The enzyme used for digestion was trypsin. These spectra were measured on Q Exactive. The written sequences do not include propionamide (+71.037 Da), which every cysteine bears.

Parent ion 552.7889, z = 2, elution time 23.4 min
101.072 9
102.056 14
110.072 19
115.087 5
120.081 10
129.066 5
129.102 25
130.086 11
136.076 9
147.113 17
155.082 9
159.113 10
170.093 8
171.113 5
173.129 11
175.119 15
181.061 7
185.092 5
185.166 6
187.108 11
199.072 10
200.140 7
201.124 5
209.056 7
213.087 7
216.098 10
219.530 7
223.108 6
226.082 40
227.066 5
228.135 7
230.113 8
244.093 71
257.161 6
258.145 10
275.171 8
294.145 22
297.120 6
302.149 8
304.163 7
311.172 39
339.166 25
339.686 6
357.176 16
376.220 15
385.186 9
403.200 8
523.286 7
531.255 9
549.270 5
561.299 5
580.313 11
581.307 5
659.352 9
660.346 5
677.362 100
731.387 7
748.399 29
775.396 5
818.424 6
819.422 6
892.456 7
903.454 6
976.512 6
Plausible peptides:
1. ENIAPGFTQK - 0.99
Bond coverage: 8 of 9
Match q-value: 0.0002
Neutral mass: 1103.563 Da
Order not fixed by the main ion series: E1-N2
Marked peaks:
m/z 101.07: imm(Q)
m/z 102.06: a1
m/z 120.08: imm(F)
m/z 129.10: y1-H2O
m/z 130.09: y1-NH3
m/z 147.11: y1
m/z 155.08: int PG
m/z 200.14: int NI-CO
m/z 216.10: a2
m/z 226.08: b2-H2O
m/z 227.07: b2-NH3
m/z 228.14: int NI
m/z 230.11: int TQ
m/z 244.09: b2
m/z 257.16: y2-H2O
m/z 258.15: y2-NH3
m/z 275.17: y2
m/z 302.15: int PGF
m/z 339.17: b3-H2O
m/z 357.18: b3
m/z 376.22: y3
m/z 403.20: int PGFT
m/z 523.29: y4
m/z 531.26: int PGFTQ
m/z 580.31: y5
m/z 659.35: y6-H2O
m/z 677.36: y6
m/z 748.40: y7